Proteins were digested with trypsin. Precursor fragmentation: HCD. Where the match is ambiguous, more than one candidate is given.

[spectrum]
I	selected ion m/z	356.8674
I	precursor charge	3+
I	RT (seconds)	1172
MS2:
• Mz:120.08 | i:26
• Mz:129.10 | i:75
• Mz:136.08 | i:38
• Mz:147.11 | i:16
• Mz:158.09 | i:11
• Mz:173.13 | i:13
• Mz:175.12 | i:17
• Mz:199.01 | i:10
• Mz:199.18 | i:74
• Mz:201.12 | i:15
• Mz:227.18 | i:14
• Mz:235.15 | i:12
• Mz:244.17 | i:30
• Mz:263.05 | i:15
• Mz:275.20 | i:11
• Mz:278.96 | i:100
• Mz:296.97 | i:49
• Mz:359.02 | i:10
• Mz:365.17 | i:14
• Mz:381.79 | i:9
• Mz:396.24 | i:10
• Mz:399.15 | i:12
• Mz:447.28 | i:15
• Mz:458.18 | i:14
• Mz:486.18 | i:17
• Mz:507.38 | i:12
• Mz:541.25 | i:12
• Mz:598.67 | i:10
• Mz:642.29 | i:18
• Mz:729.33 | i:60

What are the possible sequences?
IILSTC(cam)HPK
Reliability: confident

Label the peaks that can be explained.
y1-H2O = 129.10, y1 = 147.11, a2 = 199.18, b2 = 227.18, y2 = 244.17, y6++ = 365.17, internal-TC(cam)H = 399.15, internal-STC(cam)H = 486.18, y4 = 541.25, y6 = 729.33

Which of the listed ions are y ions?
y1, y2, y4 and y6.

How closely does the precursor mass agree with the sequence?
The calculated m/z comes out at 356.8672, for an error of +0.6 ppm.

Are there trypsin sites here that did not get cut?
None present.

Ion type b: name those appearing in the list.
b2.